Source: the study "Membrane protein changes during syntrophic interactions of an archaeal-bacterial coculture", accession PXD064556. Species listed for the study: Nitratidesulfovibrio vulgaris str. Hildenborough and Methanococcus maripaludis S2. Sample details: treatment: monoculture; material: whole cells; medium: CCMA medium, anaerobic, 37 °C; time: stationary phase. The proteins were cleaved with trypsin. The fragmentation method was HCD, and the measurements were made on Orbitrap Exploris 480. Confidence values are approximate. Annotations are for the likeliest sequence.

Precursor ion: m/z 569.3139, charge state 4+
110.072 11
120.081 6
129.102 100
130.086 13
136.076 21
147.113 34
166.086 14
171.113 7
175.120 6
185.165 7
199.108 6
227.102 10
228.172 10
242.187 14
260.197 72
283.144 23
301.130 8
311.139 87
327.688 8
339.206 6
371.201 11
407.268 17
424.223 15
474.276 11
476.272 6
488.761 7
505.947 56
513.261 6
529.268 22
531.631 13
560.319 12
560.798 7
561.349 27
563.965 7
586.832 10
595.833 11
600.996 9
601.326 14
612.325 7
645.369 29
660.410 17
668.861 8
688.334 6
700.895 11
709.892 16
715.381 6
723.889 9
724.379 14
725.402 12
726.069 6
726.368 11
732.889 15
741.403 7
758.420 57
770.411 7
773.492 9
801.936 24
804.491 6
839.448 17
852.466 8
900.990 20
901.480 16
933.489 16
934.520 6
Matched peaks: {"y1": 147.113, "y2": 260.197, "y4": 476.272, "y7": 804.491, "y10++": 595.833, "y11++": 645.369, "y12++": 709.892, "y13++": 758.420, "y13+++": 505.947, "y14++": 801.936, "y15++": 852.466, "y16++": 900.990, "y16+++": 600.996, "b2": 228.172, "b4": 474.276, "y1-H2O": 129.102, "y1-NH3": 130.086, "y2-H2O": 242.187, "y10-H2O++": 586.832, "b6-H2O++": 327.688, "b7-H2O": 741.403, "b7-H2O++": 371.201, "internal PT-CO": 171.113, "internal PT": 199.108, "internal PE": 227.102, "y16+++ isotope": 601.326}
Top hit: VKVM[+15.9949]PTSPEVEKESLKESLK (0.99)
Modifications: oxidation on M4 | Calculated mass: 2273.2189 Da | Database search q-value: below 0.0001 | Measured neutral mass: 2273.226 Da